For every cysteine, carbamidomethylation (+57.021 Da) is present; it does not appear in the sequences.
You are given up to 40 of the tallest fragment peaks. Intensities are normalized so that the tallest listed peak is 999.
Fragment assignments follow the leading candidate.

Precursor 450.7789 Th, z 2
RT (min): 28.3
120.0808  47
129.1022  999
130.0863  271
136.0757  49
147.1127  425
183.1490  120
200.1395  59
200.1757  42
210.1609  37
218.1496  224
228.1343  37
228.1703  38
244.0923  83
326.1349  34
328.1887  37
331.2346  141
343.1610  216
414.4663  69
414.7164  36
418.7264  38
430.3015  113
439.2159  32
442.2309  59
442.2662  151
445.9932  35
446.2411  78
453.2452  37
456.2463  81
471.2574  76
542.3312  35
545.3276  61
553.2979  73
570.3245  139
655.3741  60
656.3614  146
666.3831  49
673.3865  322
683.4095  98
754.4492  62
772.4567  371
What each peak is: 129.1022 is y1-H2O, 130.0863 is y1-NH3, 147.1127 is y1, 200.1395 is y2-H2O, 200.1757 is a2, 210.1609 is b2-H2O, 218.1496 is y2, 228.1343 is int(VQ), 228.1703 is b2, 244.0923 is int(QD), 328.1887 is y6-H2O++, 331.2346 is y3, 343.1610 is int(VQD), 430.3015 is y4, 442.2309 is int(VQDV), 442.2662 is precursor-NH3++, 453.2452 is b4-H2O, 456.2463 is int(QDVL), 471.2574 is b4, 542.3312 is a5, 545.3276 is y5, 553.2979 is b5-NH3, 570.3245 is b5, 655.3741 is y6-H2O, 656.3614 is y6-NH3, 666.3831 is b6-NH3, 673.3865 is y6, 683.4095 is b6, 754.4492 is b7, 772.4567 is y7
Likeliest peptide: KVQDVLAK
P(correct): 99%
Runners-up: none close
Chemical formula: C40H73N11O12
Monoisotopic mass: 899.5440 Da
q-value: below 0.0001
Protein match: Rab5 GDP/GTP exchange factor isoform X1 (LOC113504389, A0A7E5WP38)

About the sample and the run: The sample derives from Trichoplusia ni. Conditions of this sample: strain: High Five cells; material: purified recombinant human UBR4/KCMF1/CALM1 complex with copurified insect proteins; extract: HisTrap affinity and size-exclusion purification. enzyme=trypsin. Acquired on Orbitrap Exploris 480 with HCD.